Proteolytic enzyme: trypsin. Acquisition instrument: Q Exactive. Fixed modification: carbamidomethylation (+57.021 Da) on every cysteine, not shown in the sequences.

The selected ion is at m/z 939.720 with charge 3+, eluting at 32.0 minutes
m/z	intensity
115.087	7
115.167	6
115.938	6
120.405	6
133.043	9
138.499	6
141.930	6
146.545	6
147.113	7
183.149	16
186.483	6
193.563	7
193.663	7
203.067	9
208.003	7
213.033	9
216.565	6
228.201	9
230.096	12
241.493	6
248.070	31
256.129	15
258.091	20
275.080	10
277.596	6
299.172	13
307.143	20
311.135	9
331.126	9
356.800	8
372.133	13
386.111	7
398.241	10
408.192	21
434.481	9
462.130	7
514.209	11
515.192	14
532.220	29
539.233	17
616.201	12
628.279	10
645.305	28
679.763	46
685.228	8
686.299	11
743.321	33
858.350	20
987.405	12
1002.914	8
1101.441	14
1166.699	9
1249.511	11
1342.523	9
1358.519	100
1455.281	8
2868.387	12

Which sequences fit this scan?
1. SCVNAISDQCNPLPCNEDGFMTCK (confidence 99%)

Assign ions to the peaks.
147.113 = y1; 307.143 = y2; 408.192 = y3; 539.233 = y4; 686.299 = y5; 743.321 = y6; 858.350 = y7; 1101.441 = y9; 1358.519 = y11; 679.763 = y11^2; 248.070 = b2; 532.220 = b5; 645.305 = b6; 514.209 = b5-18; 515.192 = b5-17; 628.279 = b6-17; 203.067 = int(SD); 230.096 = int(PC-28); 258.091 = int(PC); 275.080 = int(CN); 299.172 = int(NAI); 331.126 = int(SDQ); 372.133 = int(CNP); 398.241 = int(VNAI); 616.201 = int(PCNED); 133.043 = immonium C(cam)

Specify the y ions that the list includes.
y1, y2, y3, y4, y5, y6, y7, y9 and y11.

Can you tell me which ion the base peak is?
That's y11 at m/z 1358.519, in other words the last 11 residues (PCNEDGFMTCK), charge 1+.

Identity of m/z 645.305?
The peak at m/z 645.305 is the ion b6, which here means the first 6 residues (SCVNAI), charge 1+.

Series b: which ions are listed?
b2, b5 and b6.